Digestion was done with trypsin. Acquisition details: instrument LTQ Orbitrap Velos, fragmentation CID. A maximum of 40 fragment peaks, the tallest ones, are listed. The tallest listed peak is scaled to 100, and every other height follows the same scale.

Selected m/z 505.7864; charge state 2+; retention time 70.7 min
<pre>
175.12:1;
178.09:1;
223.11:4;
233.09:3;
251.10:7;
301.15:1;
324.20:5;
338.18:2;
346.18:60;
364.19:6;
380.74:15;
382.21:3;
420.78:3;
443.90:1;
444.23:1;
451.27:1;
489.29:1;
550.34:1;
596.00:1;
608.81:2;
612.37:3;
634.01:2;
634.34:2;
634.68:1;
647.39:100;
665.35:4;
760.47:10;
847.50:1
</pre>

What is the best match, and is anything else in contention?
YSIPVLYR 0.99

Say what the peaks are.
y(1)	175.12
y(2)	338.18
y(3)	451.27
y(4)	550.34
y(5)	647.39
y(5)++	324.20
y(6)	760.47
y(6)++	380.74
y(7)	847.50
b(2)	251.10
b(3)	364.19
b(2)-H2O	233.09
b(3)-H2O	346.18
a(2)	223.11

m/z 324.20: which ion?
m/z 324.20 is assigned as y(5)++, that is, the last 5 residues (PVLYR), charge 2+.

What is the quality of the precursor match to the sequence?
The m/z should be 505.7871 in theory, so the error is -1.4 ppm.

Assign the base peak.
mz=647.39; ion=y(5); description=the last 5 residues (PVLYR), charge 1+

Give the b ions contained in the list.
b2 and b3.